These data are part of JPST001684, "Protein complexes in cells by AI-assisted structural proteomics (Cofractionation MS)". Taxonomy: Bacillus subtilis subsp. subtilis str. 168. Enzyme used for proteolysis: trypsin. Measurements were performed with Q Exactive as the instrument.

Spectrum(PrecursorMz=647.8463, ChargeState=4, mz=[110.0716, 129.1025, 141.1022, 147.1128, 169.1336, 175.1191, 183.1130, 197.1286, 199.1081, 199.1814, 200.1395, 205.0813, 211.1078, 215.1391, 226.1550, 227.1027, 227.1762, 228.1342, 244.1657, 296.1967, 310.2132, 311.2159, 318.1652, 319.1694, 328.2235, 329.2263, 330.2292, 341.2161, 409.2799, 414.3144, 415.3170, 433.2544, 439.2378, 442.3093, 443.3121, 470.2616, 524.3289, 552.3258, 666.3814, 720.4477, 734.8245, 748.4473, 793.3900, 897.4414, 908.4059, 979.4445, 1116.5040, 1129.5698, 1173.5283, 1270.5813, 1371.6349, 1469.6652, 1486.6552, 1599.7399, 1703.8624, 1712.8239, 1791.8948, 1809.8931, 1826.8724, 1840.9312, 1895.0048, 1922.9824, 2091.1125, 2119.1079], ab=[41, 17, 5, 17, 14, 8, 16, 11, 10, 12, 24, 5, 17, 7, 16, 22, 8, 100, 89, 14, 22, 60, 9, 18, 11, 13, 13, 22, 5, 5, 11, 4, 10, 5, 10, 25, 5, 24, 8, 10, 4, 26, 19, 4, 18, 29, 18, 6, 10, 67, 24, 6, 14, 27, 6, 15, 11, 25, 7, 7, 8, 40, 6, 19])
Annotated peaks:
y2 244.1657
imm(H) 110.0716
b16 1922.9824
b7 748.4473
y4 470.2616
b15 1809.8931
b5 552.3258
internal IPV 310.2132
b18 2119.1079
y1 147.1128
y1-H2O 129.1025
y2-H2O 226.1550
b15-H2O 1791.8948
a7 720.4477
b4 439.2378
y6 666.3814
y15 1840.9312
a18 2091.1125
b10 1129.5698
y14 1703.8624
a5 524.3289
Candidate peptides: {"RPQGIPVHEDFRFETIPVPEPK": "highly likely"}
Monoisotopic mass: 2587.3547 Da
Error: +0.5 ppm
Matched intensity: 37%
Bonds covered: 10 of 21
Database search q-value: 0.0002
Protein match: Putative NADP-dependent oxidoreductase YfmJ (yfmJ, O34812)
Position in protein: 13-34
Residues the ladder does not order: R1-G4, P6-V7, E9-D10, F11-T15, P17-V18, P19-E20